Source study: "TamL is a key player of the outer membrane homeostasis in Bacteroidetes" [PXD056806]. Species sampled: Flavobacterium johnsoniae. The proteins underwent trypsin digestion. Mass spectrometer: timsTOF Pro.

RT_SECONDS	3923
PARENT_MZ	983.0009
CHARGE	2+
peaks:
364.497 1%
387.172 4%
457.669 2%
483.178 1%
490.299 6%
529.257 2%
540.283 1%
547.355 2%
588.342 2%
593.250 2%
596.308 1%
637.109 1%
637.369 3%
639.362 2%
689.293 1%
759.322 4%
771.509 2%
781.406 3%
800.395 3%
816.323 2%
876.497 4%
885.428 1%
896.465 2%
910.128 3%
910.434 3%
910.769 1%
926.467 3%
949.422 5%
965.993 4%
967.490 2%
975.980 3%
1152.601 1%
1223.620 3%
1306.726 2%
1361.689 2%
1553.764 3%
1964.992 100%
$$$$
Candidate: ESVVNNVADAESIFTNKK
Confidence: 0.90
PTMs: none; Calculated mass: 1963.9851 Da; Bonds covered: 5 of 17; Precursor neutral mass: 1963.987 Da; Order not fixed by the main ion series: E1-N5, N6-V7, D9-I13, T15-K18
Fragment assignments:
  490.299 y4
  529.257 b5
  637.369 y5
  910.434 b9-H2O
  1152.601 y10
  1223.620 y11
  1964.992 prec